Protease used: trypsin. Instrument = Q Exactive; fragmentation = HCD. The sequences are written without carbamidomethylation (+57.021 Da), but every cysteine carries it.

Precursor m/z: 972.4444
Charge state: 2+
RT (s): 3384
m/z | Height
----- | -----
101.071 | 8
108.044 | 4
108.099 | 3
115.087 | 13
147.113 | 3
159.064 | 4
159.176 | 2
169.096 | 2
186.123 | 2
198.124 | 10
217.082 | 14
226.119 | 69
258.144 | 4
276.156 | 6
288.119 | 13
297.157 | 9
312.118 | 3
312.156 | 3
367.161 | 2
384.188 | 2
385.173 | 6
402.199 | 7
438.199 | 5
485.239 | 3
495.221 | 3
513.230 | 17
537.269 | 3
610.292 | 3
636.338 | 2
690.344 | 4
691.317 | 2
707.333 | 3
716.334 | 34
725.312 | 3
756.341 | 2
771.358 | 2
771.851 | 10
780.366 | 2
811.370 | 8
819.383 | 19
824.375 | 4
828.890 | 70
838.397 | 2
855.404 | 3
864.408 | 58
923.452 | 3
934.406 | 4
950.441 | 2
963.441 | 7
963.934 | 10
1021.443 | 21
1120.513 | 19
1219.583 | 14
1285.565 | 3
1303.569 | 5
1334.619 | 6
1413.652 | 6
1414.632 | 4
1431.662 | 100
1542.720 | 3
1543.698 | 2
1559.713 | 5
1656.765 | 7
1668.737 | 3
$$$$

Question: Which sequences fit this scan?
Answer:
1) TDAPQPDVVSDEREEEK | 0.99

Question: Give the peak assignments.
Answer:
- 147.113: y1
- 276.156: y2
- 690.344: y5
- 819.383: y6
- 934.406: y7
- 1021.443: y8
- 1120.513: y9
- 1219.583: y10
- 1334.619: y11
- 1431.662: y12
- 716.334: y12++
- 1559.713: y13
- 780.366: y13++
- 1656.765: y14
- 828.890: y14++
- 864.408: y15++
- 217.082: b2
- 288.119: b3
- 385.173: b4
- 513.230: b5
- 725.312: b7
- 824.375: b8
- 923.452: b9
- 1668.737: b15
- 258.144: y2-H2O
- 1413.652: y12-H2O
- 1414.632: y12-NH3
- 707.333: y12-H2O++
- 771.358: y13-H2O++
- 771.851: y13-NH3++
- 855.404: y15-H2O++
- 367.161: b4-H2O
- 495.221: b5-H2O
- 485.239: a5
- 963.441: precursor-H2O++
- 963.934: precursor-NH3++
- 169.096: internal AP
- 198.124: internal PQ-CO
- 226.119: internal PQ
- 297.157: internal APQ
- 312.156: internal PDV
- 438.199: internal PQPD
- 537.269: internal PQPDV
- 636.338: internal PQPDVV
- 101.071: imm. Q

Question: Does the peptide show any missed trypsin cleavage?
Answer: 1 missed: after R13.

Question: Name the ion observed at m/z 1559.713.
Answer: m/z: 1559.713 | Ion: y13 | Description: the last 13 residues (QPDVVSDEREEEK), charge 1+

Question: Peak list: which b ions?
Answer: b2, b3, b4, b5, b7, b8, b9 and b15.

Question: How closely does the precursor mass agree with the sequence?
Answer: Since the calculated m/z is 972.4451, the error works out to -0.7 ppm.